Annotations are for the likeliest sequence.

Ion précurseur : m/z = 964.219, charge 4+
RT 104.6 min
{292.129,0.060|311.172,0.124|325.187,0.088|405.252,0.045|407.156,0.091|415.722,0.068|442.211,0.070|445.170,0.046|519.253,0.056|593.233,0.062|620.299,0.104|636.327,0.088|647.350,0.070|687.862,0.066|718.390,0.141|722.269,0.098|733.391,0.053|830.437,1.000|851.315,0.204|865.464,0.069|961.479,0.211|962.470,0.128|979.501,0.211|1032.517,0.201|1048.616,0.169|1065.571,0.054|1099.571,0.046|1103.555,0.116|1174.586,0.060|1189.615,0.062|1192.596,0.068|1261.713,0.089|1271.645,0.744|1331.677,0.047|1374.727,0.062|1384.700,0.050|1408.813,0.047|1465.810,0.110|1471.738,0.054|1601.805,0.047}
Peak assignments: internal PAAA (311.172) | internal NPL (325.187) | internal PPPL (405.252) | b3 (407.156) | y8 2+ (415.722) | internal PAAAM (442.211) | internal WEE (445.170) | y5 (519.253) | b4 (593.233) | y6 (620.299) | y13 2+ (636.327) | b5 (722.269) | y7 (733.391) | y8 (830.437) | b6 (851.315) | y9 (961.479) | y10 (1032.517) | y11 (1103.555) | y12 (1174.586) | y13 (1271.645) | y15 (1471.738)
Matches:
* YDQWEEPPPLGANAFNPLNASASLPAAAMPITTADGR [good]
Mods: none
Theoretical neutral mass: 3852.8417 Da
Backbone bonds with an ion: 14 of 36
Taxon: Mus musculus

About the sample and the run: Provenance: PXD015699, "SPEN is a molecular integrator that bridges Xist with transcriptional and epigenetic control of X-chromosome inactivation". Sample: Mus musculus. Recorded for this sample: material: nuclear extract; extract: GFP-trap immunoprecipitate. The proteins were cleaved with trypsin. Instrument: Q Exactive HF-X, HCD.